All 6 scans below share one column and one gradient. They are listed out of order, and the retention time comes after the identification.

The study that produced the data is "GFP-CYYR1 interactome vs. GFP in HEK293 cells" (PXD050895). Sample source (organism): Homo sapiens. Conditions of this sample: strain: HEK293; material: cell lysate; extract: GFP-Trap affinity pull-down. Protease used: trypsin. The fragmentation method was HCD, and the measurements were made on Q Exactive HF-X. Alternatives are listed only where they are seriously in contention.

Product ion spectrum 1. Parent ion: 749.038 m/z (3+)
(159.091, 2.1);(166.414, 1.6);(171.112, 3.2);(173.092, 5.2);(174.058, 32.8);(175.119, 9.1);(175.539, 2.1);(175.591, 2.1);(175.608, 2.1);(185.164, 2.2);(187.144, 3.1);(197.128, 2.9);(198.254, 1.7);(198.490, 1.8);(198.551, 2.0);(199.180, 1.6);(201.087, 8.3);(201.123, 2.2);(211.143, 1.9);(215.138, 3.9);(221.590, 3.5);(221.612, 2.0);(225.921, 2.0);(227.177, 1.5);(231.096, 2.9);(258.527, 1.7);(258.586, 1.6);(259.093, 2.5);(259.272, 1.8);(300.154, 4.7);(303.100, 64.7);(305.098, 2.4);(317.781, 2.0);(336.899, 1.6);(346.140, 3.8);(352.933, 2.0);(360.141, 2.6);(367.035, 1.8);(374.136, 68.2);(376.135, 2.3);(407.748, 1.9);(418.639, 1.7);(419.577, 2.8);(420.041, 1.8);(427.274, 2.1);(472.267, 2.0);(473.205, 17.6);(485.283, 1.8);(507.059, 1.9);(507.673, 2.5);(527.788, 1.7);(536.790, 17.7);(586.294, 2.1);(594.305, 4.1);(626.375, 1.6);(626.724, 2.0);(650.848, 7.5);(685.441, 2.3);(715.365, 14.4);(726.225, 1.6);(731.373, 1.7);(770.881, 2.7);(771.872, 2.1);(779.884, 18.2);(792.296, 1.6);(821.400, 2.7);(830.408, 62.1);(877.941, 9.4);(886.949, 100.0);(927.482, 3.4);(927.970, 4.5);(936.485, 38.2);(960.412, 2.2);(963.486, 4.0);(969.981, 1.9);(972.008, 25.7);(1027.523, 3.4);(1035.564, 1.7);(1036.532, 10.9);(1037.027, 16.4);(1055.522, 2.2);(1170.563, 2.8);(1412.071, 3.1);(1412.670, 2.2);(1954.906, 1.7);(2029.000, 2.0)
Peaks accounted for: [(175.119, "y1"), (685.441, "y5"), (407.748, "y6^2+"), (472.267, "y7^2+"), (536.790, "y8^2+"), (594.305, "y9^2+"), (650.848, "y10^2+"), (715.365, "y11^2+"), (779.884, "y12^2+"), (830.408, "y13^2+"), (886.949, "y14^2+"), (936.485, "y15^2+"), (972.008, "y16^2+"), (1036.532, "y17^2+"), (174.058, "b1"), (303.100, "b2"), (374.136, "b3"), (473.205, "b4"), (586.294, "b5"), (427.274, "y3-NH3"), (527.788, "y8-H2O^2+"), (1170.563, "y9-NH3"), (770.881, "y12-H2O^2+"), (821.400, "y13-H2O^2+"), (877.941, "y14-H2O^2+"), (927.482, "y15-H2O^2+"), (927.970, "y15-NH3^2+"), (963.486, "y16-NH3^2+"), (1027.523, "y17-H2O^2+"), (346.140, "a3"), (171.112, "int(AV)"), (173.092, "int(EA-CO)"), (187.144, "int(LT-CO)"), (197.128, "int(LT-H2O)"), (201.087, "int(EA)"), (215.138, "int(LT)"), (231.096, "int(TE)"), (259.093, "int(EE)"), (300.154, "int(EAV)"), (360.141, "int(TEE)"), (1037.027, "y17^2+ isotope")]
Top candidate: [Acetyl]-MEAVLTEELDEEEQLLRR
Estimated confidence: confident
Retention time: 103.9 min

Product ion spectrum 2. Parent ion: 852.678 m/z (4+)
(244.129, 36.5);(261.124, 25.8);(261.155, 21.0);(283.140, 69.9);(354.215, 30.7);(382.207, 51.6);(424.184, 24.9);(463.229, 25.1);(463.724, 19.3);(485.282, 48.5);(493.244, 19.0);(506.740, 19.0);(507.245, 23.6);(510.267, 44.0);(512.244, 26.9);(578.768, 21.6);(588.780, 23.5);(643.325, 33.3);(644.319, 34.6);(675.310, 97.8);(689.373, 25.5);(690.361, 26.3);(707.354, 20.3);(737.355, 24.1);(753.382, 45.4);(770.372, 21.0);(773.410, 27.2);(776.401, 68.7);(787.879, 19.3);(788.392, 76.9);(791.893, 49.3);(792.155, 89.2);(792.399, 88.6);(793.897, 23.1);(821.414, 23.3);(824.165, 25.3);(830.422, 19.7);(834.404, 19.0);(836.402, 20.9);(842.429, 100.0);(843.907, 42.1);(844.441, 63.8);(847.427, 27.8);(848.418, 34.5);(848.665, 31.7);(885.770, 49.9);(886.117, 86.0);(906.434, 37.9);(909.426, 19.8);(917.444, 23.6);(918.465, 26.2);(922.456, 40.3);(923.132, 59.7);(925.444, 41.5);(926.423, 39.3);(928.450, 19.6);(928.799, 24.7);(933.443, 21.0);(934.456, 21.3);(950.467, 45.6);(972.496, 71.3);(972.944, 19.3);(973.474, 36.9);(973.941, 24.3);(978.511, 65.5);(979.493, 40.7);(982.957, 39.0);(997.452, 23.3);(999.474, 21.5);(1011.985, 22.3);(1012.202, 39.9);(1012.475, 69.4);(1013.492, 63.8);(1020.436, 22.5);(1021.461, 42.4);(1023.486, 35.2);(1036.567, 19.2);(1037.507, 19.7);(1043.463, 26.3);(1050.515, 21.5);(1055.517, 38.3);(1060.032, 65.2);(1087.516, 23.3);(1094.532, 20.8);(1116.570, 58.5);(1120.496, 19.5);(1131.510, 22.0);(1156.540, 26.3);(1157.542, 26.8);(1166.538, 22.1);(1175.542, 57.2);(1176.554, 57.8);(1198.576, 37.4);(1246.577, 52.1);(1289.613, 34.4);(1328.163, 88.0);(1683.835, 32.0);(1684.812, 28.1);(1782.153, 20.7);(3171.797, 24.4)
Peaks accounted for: [(512.244, "y4"), (675.310, "y5"), (788.392, "y6"), (925.444, "y7"), (463.229, "y7^2+"), (1012.475, "y8"), (506.740, "y8^2+"), (1175.542, "y9"), (1246.577, "y10"), (737.355, "y12^2+"), (793.897, "y13^2+"), (1683.835, "y14"), (842.429, "y14^2+"), (978.511, "y17^2+"), (1060.032, "y18^2+"), (1116.570, "y19^2+"), (1328.163, "y22^2+"), (885.770, "y22^3+"), (928.450, "y23^3+"), (1055.517, "y27^3+"), (791.893, "y27^4+"), (244.129, "b2"), (753.382, "b7"), (1013.492, "b9"), (507.245, "b9^2+"), (1176.554, "b10"), (588.780, "b10^2+"), (770.372, "y6-H2O"), (1157.542, "y9-H2O"), (848.418, "parent-NH3^4+"), (283.140, "int(PAN)"), (382.207, "int(PANV)"), (424.184, "int(PYY)"), (510.267, "int(PANVQ)"), (848.665, "parent-NH3^4+ isotope")]
Top candidate: DKPANVQPYYLYGSKPLNIAYSHIYSSYR
Estimated confidence: confident
Retention time: 67.8 min

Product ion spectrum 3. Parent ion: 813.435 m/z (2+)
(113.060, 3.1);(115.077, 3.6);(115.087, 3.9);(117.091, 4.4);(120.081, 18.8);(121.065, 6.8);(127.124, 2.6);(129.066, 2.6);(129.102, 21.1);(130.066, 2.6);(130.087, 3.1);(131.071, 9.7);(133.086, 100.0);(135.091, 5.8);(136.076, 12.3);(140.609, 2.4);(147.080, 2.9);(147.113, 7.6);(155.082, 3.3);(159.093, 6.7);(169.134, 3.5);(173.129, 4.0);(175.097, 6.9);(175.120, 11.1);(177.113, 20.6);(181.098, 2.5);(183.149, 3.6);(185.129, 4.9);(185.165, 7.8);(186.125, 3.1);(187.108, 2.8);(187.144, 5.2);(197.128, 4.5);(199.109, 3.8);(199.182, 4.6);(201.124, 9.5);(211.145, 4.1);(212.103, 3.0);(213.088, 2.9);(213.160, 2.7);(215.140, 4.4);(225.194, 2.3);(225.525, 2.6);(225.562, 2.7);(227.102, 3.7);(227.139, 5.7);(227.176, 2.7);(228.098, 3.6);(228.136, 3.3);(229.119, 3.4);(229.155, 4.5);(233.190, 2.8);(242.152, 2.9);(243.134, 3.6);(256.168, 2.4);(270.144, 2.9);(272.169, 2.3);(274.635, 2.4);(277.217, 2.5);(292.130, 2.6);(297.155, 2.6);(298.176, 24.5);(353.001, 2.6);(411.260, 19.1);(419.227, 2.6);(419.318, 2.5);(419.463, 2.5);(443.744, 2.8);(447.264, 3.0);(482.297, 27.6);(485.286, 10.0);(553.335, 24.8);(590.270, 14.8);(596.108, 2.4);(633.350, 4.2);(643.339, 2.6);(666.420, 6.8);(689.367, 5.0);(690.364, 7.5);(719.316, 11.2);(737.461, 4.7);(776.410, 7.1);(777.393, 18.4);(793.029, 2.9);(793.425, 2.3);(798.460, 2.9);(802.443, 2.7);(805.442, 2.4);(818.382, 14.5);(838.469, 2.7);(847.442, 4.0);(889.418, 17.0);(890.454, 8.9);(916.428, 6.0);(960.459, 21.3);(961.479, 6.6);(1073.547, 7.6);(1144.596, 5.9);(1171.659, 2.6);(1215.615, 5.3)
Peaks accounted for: [(175.120, "y1"), (590.270, "y6"), (719.316, "y7"), (818.382, "y8"), (889.418, "y9"), (960.459, "y10"), (1073.547, "y11"), (1215.615, "y13"), (227.139, "b2"), (298.176, "b3"), (411.260, "b4"), (482.297, "b5"), (553.335, "b6"), (666.420, "b7"), (737.461, "b8"), (242.152, "int(AAV)")]
Top candidate: [Acetyl]-ALALAALAAVEPACGSR
Estimated confidence: confident
Retention time: 106.2 min

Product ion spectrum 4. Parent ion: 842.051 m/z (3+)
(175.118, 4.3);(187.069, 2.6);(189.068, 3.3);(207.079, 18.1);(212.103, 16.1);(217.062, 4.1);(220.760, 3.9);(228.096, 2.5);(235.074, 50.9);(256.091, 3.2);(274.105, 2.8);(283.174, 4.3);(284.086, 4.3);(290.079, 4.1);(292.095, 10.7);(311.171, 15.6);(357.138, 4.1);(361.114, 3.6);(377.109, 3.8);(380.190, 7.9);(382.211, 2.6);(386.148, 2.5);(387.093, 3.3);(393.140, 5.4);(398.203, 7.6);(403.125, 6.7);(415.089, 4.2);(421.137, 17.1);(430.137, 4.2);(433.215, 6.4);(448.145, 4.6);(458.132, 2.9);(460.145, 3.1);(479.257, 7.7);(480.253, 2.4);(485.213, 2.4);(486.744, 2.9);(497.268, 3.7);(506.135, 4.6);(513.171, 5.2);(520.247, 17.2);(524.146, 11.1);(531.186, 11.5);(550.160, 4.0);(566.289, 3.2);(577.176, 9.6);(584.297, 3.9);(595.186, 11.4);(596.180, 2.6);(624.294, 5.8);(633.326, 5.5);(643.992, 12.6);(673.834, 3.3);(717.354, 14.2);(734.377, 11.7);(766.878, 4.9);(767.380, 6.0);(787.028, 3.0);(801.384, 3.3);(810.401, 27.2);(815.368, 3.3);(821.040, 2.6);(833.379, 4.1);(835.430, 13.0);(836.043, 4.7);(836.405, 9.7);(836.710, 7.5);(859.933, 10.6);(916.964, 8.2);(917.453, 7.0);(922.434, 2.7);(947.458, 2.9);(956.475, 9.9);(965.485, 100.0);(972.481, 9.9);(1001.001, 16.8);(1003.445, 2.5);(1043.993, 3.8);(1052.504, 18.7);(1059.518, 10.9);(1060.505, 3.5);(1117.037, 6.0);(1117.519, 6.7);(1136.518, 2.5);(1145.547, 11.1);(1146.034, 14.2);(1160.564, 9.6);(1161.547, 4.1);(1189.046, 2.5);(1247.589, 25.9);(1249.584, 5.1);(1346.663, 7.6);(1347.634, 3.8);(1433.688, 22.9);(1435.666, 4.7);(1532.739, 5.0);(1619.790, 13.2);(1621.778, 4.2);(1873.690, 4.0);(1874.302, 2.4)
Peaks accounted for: [(175.118, "y1"), (433.215, "y5"), (520.247, "y6"), (633.326, "y7"), (734.377, "y8"), (835.430, "y9"), (972.481, "y10"), (486.744, "y10^2+"), (1059.518, "y11"), (1160.564, "y12"), (1247.589, "y13"), (624.294, "y13^2+"), (1346.663, "y14"), (673.834, "y14^2+"), (1433.688, "y15"), (717.354, "y15^2+"), (1532.739, "y16"), (766.878, "y16^2+"), (1619.790, "y17"), (810.401, "y17^2+"), (859.933, "y18^2+"), (916.964, "y19^2+"), (965.485, "y20^2+"), (1001.001, "y21^2+"), (1052.504, "y22^2+"), (1117.037, "y23^2+"), (1145.547, "y24^2+"), (1189.046, "y25^2+"), (235.074, "b2"), (292.095, "b3"), (421.137, "b4"), (524.146, "b5"), (595.186, "b6"), (801.384, "y17-H2O^2+"), (956.475, "y20-H2O^2+"), (1043.993, "y22-NH3^2+"), (1136.518, "y24-H2O^2+"), (217.062, "b2-H2O"), (228.096, "b3-CH4SO"), (357.138, "b4-CH4SO"), (403.125, "b4-H2O"), (460.145, "b5-CH4SO"), (506.135, "b5-H2O"), (531.186, "b6-CH4SO"), (577.176, "b6-H2O"), (207.079, "a2"), (393.140, "a4"), (836.043, "parent-H2O^3+"), (187.069, "int(GE)"), (212.103, "int(PN)"), (256.091, "int(SGE-H2O)"), (274.105, "int(SGE)"), (290.079, "int(GEC)"), (311.171, "int(PNV)"), (361.114, "int(GECA)"), (377.109, "int(SGEC)"), (382.211, "int(APNV)"), (386.148, "int(CAPN)"), (398.203, "int(PNVS)"), (497.268, "int(PNVSV)"), (767.380, "y16^2+ isotope")]
Top candidate: M[Oxidation]SGECAPNVSVSVSTSHTTISGGGSR
Estimated confidence: confident
Retention time: 43.9 min

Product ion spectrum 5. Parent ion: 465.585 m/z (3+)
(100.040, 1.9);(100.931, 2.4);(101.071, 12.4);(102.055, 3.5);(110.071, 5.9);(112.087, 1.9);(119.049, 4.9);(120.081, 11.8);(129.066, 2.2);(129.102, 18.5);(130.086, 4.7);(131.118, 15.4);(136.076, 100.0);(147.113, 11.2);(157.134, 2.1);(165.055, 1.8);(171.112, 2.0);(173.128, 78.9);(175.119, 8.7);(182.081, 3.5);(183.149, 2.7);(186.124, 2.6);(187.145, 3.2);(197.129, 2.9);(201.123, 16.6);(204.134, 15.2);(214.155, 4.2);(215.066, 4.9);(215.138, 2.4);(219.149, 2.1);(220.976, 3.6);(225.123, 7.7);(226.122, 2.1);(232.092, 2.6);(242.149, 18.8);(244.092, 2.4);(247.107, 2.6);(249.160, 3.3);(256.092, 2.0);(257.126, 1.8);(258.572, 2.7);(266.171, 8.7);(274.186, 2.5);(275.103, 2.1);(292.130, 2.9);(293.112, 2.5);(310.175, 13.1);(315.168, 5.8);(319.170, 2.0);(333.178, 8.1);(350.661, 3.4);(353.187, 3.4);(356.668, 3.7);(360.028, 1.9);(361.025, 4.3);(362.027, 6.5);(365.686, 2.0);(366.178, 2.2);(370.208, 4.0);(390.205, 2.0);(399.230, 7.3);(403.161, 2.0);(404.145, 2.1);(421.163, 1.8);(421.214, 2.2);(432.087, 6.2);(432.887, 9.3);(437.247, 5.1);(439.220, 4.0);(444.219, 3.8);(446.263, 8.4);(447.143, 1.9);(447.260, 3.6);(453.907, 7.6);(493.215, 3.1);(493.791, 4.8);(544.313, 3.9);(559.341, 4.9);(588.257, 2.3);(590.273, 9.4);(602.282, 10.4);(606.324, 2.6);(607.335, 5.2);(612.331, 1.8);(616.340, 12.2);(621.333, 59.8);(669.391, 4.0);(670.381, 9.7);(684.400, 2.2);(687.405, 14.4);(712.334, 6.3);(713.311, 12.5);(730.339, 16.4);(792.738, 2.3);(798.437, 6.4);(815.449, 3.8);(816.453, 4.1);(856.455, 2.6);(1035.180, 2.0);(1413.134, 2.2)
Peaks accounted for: [(175.119, "y1"), (266.171, "y4^2+"), (437.247, "y7^2+"), (493.791, "y8^2+"), (544.313, "y9^2+"), (616.340, "y11^2+"), (315.168, "y5-NH3^2+"), (856.455, "y7-NH3"), (607.335, "y11-H2O^2+"), (112.087, "imm. R-NH3"), (136.076, "imm. Y")]
Top candidate: YSGTLNLDRVTR
Estimated confidence: confident
Apparently also in the isolation window: IQQIIEGK, charge 2, m/z 464.78; its peaks: y1 147.113, y2 204.134, b2 242.149, y3 333.178, b3 370.208, y4 446.263, y5 559.341, y6 687.405
Retention time: 31.0 min

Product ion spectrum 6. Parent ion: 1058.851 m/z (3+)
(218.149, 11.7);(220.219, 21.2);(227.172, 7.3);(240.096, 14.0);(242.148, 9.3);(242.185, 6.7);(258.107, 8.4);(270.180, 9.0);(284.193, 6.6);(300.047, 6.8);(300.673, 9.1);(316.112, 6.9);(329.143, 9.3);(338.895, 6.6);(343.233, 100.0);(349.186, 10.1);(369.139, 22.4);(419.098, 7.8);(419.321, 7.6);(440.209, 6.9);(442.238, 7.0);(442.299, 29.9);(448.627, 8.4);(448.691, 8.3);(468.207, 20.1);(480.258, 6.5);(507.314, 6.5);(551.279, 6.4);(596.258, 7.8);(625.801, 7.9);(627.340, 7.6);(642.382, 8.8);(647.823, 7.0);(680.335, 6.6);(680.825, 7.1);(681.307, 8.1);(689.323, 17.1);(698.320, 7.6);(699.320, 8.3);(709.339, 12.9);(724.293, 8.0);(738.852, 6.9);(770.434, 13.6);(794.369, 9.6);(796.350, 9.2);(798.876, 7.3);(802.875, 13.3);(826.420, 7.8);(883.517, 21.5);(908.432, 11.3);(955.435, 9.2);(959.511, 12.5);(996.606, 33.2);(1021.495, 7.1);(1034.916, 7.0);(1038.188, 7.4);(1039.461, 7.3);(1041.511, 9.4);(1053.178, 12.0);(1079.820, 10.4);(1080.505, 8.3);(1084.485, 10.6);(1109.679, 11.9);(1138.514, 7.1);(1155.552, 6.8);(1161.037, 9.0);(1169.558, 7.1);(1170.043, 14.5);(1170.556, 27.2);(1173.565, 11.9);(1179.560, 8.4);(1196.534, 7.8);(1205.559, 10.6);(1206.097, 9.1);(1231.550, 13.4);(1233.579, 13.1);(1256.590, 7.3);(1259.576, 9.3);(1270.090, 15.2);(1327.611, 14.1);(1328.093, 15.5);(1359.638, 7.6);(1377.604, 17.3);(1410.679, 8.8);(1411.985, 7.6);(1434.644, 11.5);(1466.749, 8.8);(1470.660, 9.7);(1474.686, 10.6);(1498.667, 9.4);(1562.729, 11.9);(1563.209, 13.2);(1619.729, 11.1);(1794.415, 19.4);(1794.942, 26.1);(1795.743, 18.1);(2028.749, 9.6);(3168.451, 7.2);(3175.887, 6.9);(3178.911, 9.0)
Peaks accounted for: [(218.149, "y2"), (349.186, "y3"), (551.279, "y5"), (826.420, "y7"), (955.435, "y8"), (1084.485, "y9"), (1231.550, "y10"), (1359.638, "y11"), (680.335, "y11^2+"), (1474.686, "y12"), (1041.511, "y17^2+"), (1169.558, "y19^2+"), (1233.579, "y20^2+"), (240.096, "b2"), (369.139, "b3"), (468.207, "b4"), (596.258, "b5"), (709.339, "b6"), (908.432, "b15^2+"), (794.369, "y13-H2O^2+"), (1161.037, "y19-NH3^2+"), (1470.660, "b24-NH3^2+"), (440.209, "a4"), (1053.178, "parent-NH3^3+")]
Top candidate: [Gln->pyro-Glu]-QQEVQLKQQLSLYMDKFEEFQTTMAK
Estimated confidence: confident
Retention time: 95.2 min